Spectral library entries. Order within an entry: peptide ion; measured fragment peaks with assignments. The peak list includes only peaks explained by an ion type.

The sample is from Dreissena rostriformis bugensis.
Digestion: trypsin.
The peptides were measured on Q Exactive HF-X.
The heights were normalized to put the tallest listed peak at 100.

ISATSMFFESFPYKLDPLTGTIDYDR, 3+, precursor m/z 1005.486
- mass=104.052;height=6 "imm M"
- mass=120.081;height=19 "imm F"
- mass=136.075;height=15 "imm Y"
- mass=173.128;height=14 "a(2)"
- mass=175.119;height=27 "y(1)"
- mass=183.113;height=20 "b(2)-H2O"
- mass=183.150;height=8 "int. PL-CO"
- mass=201.123;height=14 "b(2)"
- mass=211.144;height=8 "int. PL"
- mass=242.114;height=11 "int. SAT-H2O"
- mass=244.166;height=12 "a(3)"
- mass=254.149;height=24 "b(3)-H2O"
- mass=260.125;height=7 "int. SAT"
- mass=389.219;height=13 "int. PYK"
- mass=453.209;height=24 "y(3)"
- mass=568.231;height=6 "y(4)"
- mass=617.327;height=23 "int. PYKLD"
- mass=738.341;height=6 "b(7)"
- mass=839.392;height=21 "y(7)"
- mass=883.950;height=20 "y(15)^2"
- mass=940.433;height=24 "y(8)"
- mass=1065.523;height=14 "y(18)^2"
- mass=1139.057;height=13 "y(19)^2"
- mass=1150.568;height=100 "y(10)"
- mass=1212.588;height=12 "y(20)^2"
- mass=1265.603;height=18 "y(11)"
- mass=1378.679;height=14 "y(12)"
- mass=1407.664;height=10 "y(24)^2"
- mass=1766.891;height=7 "y(15)"
- mass=1767.884;height=8 "y(15) 13C"
Match confidence: 99%

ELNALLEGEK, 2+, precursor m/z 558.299
- mass=102.055;height=21 "a(1)"
- mass=129.102;height=57 "y(1)-H2O"
- mass=130.086;height=15 "y(1)-NH3"
- mass=147.113;height=42 "y(1)"
- mass=215.139;height=100 "a(2)"
- mass=225.123;height=25 "b(2)-H2O"
- mass=243.134;height=23 "b(2)"
- mass=299.171;height=22 "int. LNA"
- mass=333.176;height=58 "y(3)"
- mass=339.165;height=85 "b(3)-H2O"
- mass=357.177;height=15 "b(3)"
- mass=410.201;height=35 "b(4)-H2O"
- mass=444.207;height=19 "y(4)-H2O"
- mass=462.218;height=43 "y(4)"
- mass=575.302;height=78 "y(5)"
- mass=688.386;height=59 "y(6)"
- mass=759.423;height=40 "y(7)"
- mass=856.442;height=16 "y(8)-NH3"
- mass=873.465;height=50 "y(8)"
Match confidence: 99%

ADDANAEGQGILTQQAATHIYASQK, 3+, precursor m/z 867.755
- mass=129.102;height=12 "y(1)-H2O"
- mass=147.112;height=12 "y(1)"
- mass=159.077;height=18 "a(2)"
- mass=186.088;height=34 "int. AN"
- mass=187.071;height=38 "b(2)"
- mass=230.113;height=10 "int. TQ"
- mass=243.108;height=11 "int. GQG"
- mass=257.124;height=14 "int. QQ"
- mass=297.120;height=11 "int. NAE-H2O"
- mass=301.113;height=15 "int. DAN"
- mass=302.097;height=100 "b(3)"
- mass=315.130;height=13 "int. NAE"
- mass=345.140;height=11 "a(4)"
- mass=355.125;height=14 "b(4)-H2O"
- mass=362.203;height=29 "y(3)"
- mass=372.151;height=22 "int. DANA"
- mass=373.134;height=21 "b(4)"
- mass=433.239;height=29 "y(4)"
- mass=470.151;height=48 "b(5)-NH3"
- mass=487.176;height=25 "b(5)"
- mass=541.187;height=17 "b(6)-NH3"
- mass=558.215;height=23 "b(6)"
- mass=596.303;height=50 "y(5)"
- mass=664.341;height=9 "y(12)-H2O^2"
- mass=664.835;height=11 "y(12)-NH3^2"
- mass=670.231;height=12 "b(7)-NH3"
- mass=709.383;height=21 "y(6)"
- mass=723.868;height=24 "y(13)^2"
- mass=780.407;height=27 "y(14)^2"
- mass=846.445;height=25 "y(7)"
- mass=865.465;height=30 "y(16)^2"
- mass=920.981;height=9 "y(17)-NH3^2"
- mass=947.493;height=24 "y(8)"
- mass=958.003;height=34 "y(18)^2"
- mass=1013.513;height=10 "y(19)-H2O^2"
- mass=1018.521;height=41 "y(9)"
- mass=1022.526;height=15 "y(19)^2"
- mass=1058.036;height=12 "y(20)^2"
- mass=1089.566;height=39 "y(10)"
- mass=1200.594;height=13 "y(11)-NH3"
- mass=1217.622;height=23 "y(11)"
- mass=1328.653;height=13 "y(12)-NH3"
- mass=1345.688;height=23 "y(12)"
- mass=1446.727;height=37 "y(13)"
- mass=1559.809;height=21 "y(14)"
Match confidence: 99%

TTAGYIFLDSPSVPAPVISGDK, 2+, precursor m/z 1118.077
- mass=120.081;height=7 "imm F"
- mass=129.102;height=10 "y(1)-H2O"
- mass=136.075;height=14 "imm Y"
- mass=292.129;height=11 "int. AGY"
- mass=319.164;height=7 "y(3)"
- mass=331.160;height=6 "b(4)"
- mass=406.192;height=27 "y(4)"
- mass=466.226;height=13 "a(5)"
- mass=476.216;height=21 "b(5)-H2O"
- mass=478.304;height=7 "int. PAPVI"
- mass=494.224;height=14 "b(5)"
- mass=519.275;height=16 "y(5)"
- mass=589.295;height=14 "b(6)-H2O"
- mass=607.308;height=10 "b(6)"
- mass=715.395;height=46 "y(7)"
- mass=736.362;height=9 "b(7)-H2O"
- mass=883.487;height=100 "y(9)"
- mass=1069.570;height=6 "y(11)"
- mass=1166.638;height=33 "y(12)"
- mass=1253.668;height=18 "y(13)"
- mass=1368.693;height=18 "y(14)"
- mass=1628.830;height=8 "y(16)"
Match confidence: 99%